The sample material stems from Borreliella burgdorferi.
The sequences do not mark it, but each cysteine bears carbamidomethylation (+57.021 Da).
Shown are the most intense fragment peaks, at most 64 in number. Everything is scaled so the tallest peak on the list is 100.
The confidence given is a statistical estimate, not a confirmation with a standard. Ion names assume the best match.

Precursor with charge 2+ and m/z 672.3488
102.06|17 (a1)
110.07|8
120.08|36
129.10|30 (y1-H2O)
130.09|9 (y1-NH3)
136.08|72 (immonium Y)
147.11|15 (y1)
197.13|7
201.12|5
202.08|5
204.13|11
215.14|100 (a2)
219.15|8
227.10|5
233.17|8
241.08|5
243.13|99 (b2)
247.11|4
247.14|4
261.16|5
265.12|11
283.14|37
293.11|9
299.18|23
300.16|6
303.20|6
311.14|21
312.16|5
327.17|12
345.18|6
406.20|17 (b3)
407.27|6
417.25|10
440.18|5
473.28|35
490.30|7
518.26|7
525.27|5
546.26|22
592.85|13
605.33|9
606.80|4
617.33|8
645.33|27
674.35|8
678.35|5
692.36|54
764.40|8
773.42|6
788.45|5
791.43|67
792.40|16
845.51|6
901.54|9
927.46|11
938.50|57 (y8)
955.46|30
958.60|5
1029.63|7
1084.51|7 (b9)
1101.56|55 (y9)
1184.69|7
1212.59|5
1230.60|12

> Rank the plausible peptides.
(ac)-SLYM(ox)TSTNKLK
Conf.: high, 99%

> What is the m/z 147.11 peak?
The signal at m/z 147.11 corresponds to y1, namely the last residue (K), charge 1+.